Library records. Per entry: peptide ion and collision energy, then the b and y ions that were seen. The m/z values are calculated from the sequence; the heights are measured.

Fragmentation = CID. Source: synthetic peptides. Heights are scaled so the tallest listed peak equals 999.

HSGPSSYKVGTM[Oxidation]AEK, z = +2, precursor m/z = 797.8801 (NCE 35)
225.098:118 "b2"
521.766:118 "y9(2+)"
595.276:59 "y5"
608.798:59 "y11(2+)"
652.297:294 "y6"
660.306:59 "b13(2+)"
685.835:588 "y13(2+)"
716.300:411 "b7"
724.827:588 "b14(2+)"
729.351:999 "y14(2+)"
751.365:294 "y7"
844.395:118 "b8"
879.460:176 "y8"
943.463:118 "b9"
1042.524:176 "y9"
1248.568:59 "b12"
1313.641:294 "y12"
1370.662:470 "y13"
1457.694:59 "y14"

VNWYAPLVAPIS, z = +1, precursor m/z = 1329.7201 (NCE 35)
634.298:40 "b5"
696.429:260 "y7"
767.466:90 "y8"
844.435:90 "b7"
930.529:10 "y9"
943.504:579 "b8"
1014.541:999 "b9"
1111.594:20 "b10"
1116.609:40 "y10"
1224.678:180 "b11"

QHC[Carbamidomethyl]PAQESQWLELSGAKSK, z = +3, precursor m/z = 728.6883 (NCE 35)
234.145:32 "y2"
266.125:32 "b2"
345.711:21 "y7(2+)"
362.240:21 "y3"
410.232:53 "y8(2+)"
426.155:21 "b3"
433.277:21 "y4"
466.774:32 "y9(2+)"
469.693:32 "b8(2+)"
490.298:85 "y5"
559.814:53 "y10(2+)"
577.330:138 "y6"
594.245:11 "b5"
667.359:74 "y12(2+)"
690.414:128 "y7"
731.880:11 "y13(2+)"
795.910:74 "y14(2+)"
819.457:138 "y8"
831.428:32 "y15(2+)"
847.883:11 "b14(2+)"
879.955:999 "y16(2+)"
932.541:106 "y9"
959.970:627 "y17(2+)"
1019.476:42 "b18(2+)"
1118.620:42 "y10"
1252.516:11 "b10"

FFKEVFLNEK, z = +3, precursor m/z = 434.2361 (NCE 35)
147.113:10 "y1"
252.145:90 "y4(2+)"
276.155:40 "y2"
295.144:60 "b2"
325.679:390 "y5(2+)"
375.213:20 "y6(2+)"
390.198:370 "y3"
399.713:250 "b6(2+)"
423.239:20 "b3"
456.255:60 "b7(2+)"
503.282:999 "y4"
552.282:60 "b4"
577.316:390 "y9(2+)"
650.351:300 "y5"
651.350:330 "b5"
749.419:10 "y6"
798.419:100 "b6"

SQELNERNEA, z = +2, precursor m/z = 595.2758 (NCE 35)
216.098:150 "b2"
309.646:30 "y5(2+)"
333.140:30 "y3"
345.140:110 "b3"
429.209:10 "b7(2+)"
458.225:90 "b4"
486.231:60 "b8(2+)"
487.731:20 "y8(2+)"
489.242:130 "y4"
550.752:999 "b9(2+)"
551.760:280 "y9(2+)"
572.267:80 "b5"
618.284:120 "y5"
701.310:50 "b6"
732.327:280 "y6"
845.411:200 "y7"
857.411:100 "b7"
971.454:60 "b8"
974.454:360 "y8"

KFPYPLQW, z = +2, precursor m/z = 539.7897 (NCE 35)
205.097:599 "y1"
276.171:140 "b2"
317.173:40 "b5(2+)"
333.156:150 "y2"
373.223:70 "b3"
437.745:270 "b7(2+)"
446.240:40 "y3"
633.340:20 "b5"
706.356:80 "y5"
746.424:210 "b6"
803.409:220 "y6"
874.482:999 "b7"
950.477:10 "y7"

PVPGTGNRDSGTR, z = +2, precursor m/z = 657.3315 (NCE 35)
333.188:10 "y3"
403.199:30 "y7(2+)"
420.220:999 "y4"
519.752:20 "b11(2+)"
535.247:40 "y5"
559.271:739 "y11(2+)"
608.805:50 "y12(2+)"
779.416:30 "b8"
894.443:969 "b9"
1117.534:40 "y11"
1139.544:40 "b12"

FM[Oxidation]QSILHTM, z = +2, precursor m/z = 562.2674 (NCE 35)
251.106:509 "y2"
295.111:460 "b2"
388.165:320 "y3"
415.215:40 "y7(2+)"
423.170:480 "b3"
437.218:130 "b7(2+)"
487.742:529 "b8(2+)"
488.733:430 "y8(2+)"
501.249:440 "y4"
510.202:130 "b4"
614.333:190 "y5"
623.286:150 "b5"
701.365:440 "y6"
736.370:100 "b6"
829.424:999 "y7"
873.429:220 "b7"
974.476:30 "b8"
976.459:50 "y8"

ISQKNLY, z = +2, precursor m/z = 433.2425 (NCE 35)
182.081:689 "y1"
201.123:280 "b2"
229.142:10 "b4(2+)"
286.164:70 "b5(2+)"
295.165:100 "y2"
329.182:240 "b3"
333.184:130 "y5(2+)"
342.706:150 "b6(2+)"
376.701:90 "y6(2+)"
409.208:80 "y3"
457.277:30 "b4"
537.303:200 "y4"
571.320:110 "b5"
665.362:689 "y5"
684.404:999 "b6"
752.394:420 "y6"

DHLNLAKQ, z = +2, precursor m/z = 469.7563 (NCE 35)
147.076:380 "y1"
230.150:100 "y4(2+)"
240.614:70 "b4(2+)"
253.093:819 "b2"
275.171:320 "y2"
346.208:240 "y3"
366.177:470 "b3"
396.722:150 "b7(2+)"
412.243:749 "y7(2+)"
459.293:120 "y4"
480.220:150 "b4"
573.336:500 "y5"
593.304:470 "b5"
664.341:959 "b6"
686.420:829 "y6"
792.436:999 "b7"